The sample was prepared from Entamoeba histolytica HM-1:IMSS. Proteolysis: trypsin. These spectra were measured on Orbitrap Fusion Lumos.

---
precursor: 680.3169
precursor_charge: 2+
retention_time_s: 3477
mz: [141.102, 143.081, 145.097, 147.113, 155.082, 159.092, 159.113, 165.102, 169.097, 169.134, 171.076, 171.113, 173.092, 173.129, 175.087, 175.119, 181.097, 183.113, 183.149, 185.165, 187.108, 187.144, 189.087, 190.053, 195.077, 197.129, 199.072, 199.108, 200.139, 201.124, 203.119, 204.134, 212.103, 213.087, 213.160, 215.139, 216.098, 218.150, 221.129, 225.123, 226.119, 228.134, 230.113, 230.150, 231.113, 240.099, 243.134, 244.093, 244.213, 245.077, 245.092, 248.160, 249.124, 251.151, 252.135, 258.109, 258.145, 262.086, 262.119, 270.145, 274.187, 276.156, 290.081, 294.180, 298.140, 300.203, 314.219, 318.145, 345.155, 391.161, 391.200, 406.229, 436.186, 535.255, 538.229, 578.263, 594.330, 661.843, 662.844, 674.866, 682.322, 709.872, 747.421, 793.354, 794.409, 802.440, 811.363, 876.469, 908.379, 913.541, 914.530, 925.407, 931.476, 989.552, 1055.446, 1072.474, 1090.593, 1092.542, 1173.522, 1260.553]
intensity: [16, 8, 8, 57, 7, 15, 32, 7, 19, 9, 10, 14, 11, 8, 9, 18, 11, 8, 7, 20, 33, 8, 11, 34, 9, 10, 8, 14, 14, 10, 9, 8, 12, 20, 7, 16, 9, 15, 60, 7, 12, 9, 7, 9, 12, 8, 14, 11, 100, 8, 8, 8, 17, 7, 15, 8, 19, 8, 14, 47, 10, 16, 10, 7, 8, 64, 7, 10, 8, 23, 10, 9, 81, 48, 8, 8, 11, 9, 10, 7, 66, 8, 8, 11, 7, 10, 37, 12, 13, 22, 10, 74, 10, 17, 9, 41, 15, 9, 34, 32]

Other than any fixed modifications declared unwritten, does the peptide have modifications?
Yes, the peptide has carbamidomethylation on C9.

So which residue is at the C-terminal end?
That is lysine (K).

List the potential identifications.
VSTFNEFVC[+57.0215]EK
Match confidence: 99%

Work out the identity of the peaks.
- 147.11: y1
- 159.11: a2
- 169.10: b2-H2O
- 187.11: b2
- 258.15: y2-H2O
- 270.15: b3-H2O
- 276.16: y2
- 391.16: int. FNE
- 436.19: y3
- 535.26: y4
- 538.23: int. FNEF
- 578.26: y9-H2O++
- 682.32: y5
- 793.35: y6-H2O
- 811.36: y6
- 908.38: y7-NH3
- 925.41: y7
- 1055.45: y8-NH3
- 1072.47: y8
- 1173.52: y9
- 1260.55: y10